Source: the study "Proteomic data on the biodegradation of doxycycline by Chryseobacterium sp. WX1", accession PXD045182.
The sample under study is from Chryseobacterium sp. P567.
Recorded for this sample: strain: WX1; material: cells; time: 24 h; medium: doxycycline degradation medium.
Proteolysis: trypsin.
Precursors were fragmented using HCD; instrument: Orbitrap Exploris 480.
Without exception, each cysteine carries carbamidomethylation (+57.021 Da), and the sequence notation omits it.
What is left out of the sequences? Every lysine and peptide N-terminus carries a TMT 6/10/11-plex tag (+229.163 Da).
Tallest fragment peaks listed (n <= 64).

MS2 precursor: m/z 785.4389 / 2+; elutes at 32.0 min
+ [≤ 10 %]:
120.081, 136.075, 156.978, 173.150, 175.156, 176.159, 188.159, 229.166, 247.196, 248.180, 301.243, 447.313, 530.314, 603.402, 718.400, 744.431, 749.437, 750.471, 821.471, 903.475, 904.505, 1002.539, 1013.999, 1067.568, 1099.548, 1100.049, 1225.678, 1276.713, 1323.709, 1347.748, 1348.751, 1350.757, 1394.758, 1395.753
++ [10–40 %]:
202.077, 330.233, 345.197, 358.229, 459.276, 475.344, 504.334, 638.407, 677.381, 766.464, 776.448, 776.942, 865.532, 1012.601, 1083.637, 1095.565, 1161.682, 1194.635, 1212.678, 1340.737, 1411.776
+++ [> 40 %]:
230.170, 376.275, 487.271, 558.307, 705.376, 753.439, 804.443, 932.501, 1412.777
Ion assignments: {"376.275": "y1+", "447.313": "y2+", "504.334": "y3+", "603.402": "y4+", "750.471": "y5+", "1225.678": "y10+", "345.197": "b1+", "1161.682": "y10-CH4SO+", "903.475": "b7-CH4SO+", "1002.539": "b8-CH4SO+", "753.439": "precursor-CH4SO++", "120.081": "immonium F", "230.170": "tag ion"}
Best hit: N(+0.98)GSAM(+15.99)LFVGAK (medium)
Measured neutral mass: 1568.863 Da